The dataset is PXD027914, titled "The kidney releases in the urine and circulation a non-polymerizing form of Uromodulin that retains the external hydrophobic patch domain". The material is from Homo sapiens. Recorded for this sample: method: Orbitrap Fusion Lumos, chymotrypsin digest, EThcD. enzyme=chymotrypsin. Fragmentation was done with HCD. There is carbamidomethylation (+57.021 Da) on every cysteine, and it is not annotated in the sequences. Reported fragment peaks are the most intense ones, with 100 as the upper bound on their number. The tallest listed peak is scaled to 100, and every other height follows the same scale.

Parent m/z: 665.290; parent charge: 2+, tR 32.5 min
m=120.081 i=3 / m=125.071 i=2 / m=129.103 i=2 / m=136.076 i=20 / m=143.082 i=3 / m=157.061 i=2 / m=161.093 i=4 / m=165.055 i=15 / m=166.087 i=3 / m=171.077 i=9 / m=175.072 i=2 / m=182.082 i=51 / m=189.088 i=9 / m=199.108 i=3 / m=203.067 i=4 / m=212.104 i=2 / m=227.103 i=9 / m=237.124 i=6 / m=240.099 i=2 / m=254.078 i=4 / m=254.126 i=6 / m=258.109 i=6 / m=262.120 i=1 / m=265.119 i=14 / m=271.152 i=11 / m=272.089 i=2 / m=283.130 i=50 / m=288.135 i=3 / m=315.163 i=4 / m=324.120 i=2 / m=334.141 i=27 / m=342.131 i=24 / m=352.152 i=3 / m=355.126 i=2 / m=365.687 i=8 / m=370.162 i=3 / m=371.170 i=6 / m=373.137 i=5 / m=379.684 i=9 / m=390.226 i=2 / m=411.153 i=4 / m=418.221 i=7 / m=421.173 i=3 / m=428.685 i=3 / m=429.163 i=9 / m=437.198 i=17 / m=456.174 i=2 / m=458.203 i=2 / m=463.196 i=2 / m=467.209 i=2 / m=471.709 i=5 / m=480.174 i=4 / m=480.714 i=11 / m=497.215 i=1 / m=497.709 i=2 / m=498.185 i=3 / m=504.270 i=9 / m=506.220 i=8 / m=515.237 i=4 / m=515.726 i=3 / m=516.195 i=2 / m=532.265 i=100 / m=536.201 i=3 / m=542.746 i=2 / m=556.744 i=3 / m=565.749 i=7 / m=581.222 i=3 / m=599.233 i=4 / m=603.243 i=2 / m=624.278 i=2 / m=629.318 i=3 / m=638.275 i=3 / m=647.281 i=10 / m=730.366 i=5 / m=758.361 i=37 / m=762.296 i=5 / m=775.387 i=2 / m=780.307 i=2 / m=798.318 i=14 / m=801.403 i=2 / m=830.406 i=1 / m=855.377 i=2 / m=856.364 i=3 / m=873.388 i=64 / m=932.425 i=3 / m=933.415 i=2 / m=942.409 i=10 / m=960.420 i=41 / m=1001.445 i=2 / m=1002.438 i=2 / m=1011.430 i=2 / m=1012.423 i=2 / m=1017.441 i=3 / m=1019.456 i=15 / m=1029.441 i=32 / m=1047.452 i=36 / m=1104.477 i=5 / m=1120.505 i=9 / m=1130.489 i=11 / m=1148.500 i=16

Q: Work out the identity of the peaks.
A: 532.265 -> b4; 873.388 -> b7; 182.082 -> y1; 283.130 -> y2; 960.420 -> b8; 758.361 -> b6; 1047.452 -> b9; 1029.441 -> b9-H2O; 342.131 -> PED internal; 136.076 -> immonium Y; 437.198 -> b7^2; 1148.500 -> b10; 1019.456 -> a9; 265.119 -> y2-H2O; 798.318 -> y7; 480.714 -> b8^2; 1130.489 -> b10-H2O; 271.152 -> b2; 942.409 -> b8-H2O; 171.077 -> ST-H2O internal; 429.163 -> PEDS internal; 379.684 -> b6^2; 189.088 -> ST internal; 1120.505 -> a10; 227.103 -> PE internal; 504.270 -> a4; 565.749 -> b10-H2O^2; 418.221 -> b3; 254.126 -> b2-NH3; 371.170 -> b6-NH3^2; 730.366 -> a6; 471.709 -> b8-H2O^2; 203.067 -> DS internal; 161.093 -> ST-CO internal; 515.237 -> b4-NH3; 315.163 -> b5^2; 428.685 -> b7-NH3^2; 199.108 -> PE-CO internal; 352.152 -> y3-H2O; 932.425 -> a8; 856.364 -> b7-NH3; 120.081 -> immonium F; 370.162 -> y3; 629.318 -> b5; 212.104 -> NP internal; 324.120 -> PED-H2O internal; 157.061 -> SS-H2O internal; 780.307 -> y7-H2O; 516.195 -> PEDSS internal; 855.377 -> b7-H2O; 456.174 -> NPED internal; 175.072 -> SS internal; 390.226 -> a3; 262.120 -> FN internal

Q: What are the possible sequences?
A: NRFNPEDSSTY (prob. 99%)

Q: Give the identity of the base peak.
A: The peak at m/z 532.265 is b4: the first 4 residues (NRFN), charge 1+.

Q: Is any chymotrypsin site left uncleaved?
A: 1 altogether: after F3.

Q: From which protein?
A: Pepsin A-4 (PGA4, P0DJD7), residues 116 to 126; the same sequence is also encoded elsewhere (other genes: 2).

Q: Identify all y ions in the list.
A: y1, y2, y3 and y7.